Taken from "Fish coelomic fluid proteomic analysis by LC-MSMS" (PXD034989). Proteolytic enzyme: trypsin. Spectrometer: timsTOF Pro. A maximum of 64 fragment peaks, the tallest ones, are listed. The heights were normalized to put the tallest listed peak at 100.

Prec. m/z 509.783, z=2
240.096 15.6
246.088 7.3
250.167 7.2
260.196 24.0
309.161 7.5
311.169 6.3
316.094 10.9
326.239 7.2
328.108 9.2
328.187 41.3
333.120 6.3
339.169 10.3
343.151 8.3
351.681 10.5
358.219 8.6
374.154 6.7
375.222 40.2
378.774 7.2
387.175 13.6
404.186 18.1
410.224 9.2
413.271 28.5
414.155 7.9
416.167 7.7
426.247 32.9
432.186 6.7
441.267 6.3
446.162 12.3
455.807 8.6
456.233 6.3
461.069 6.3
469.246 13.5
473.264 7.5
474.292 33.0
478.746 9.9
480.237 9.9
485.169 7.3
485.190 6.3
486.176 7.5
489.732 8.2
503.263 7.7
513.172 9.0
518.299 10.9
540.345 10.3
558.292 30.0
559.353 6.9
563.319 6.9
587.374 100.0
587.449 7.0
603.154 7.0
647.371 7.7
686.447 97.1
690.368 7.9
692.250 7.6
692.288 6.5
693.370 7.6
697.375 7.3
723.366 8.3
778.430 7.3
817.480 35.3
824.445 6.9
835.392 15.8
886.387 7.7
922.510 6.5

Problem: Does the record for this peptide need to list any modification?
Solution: Nope.

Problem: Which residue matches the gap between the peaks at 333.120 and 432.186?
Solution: The interval measures 99.066 and matches valine (V), residue mass 99.068.

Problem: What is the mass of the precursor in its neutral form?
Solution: It comes to 1017.551 Da, via (m/z − 1.00728) × 2.

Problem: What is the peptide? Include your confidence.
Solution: SNMVIVDIK (prob. 99%)

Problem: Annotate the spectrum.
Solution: 260.196 -> y2; 316.094 -> b3-NH3; 328.187 -> int IVD; 333.120 -> b3; 375.222 -> y3; 432.186 -> b4; 441.267 -> int IVDI; 474.292 -> y4; 587.374 -> y5; 686.447 -> y6; 817.480 -> y7

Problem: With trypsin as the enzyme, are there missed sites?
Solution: None present.

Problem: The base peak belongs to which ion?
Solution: The peak at m/z 587.374 comes from y5, that is, the last 5 residues (IVDIK), charge 1+.

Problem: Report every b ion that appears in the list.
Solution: b3 and b4.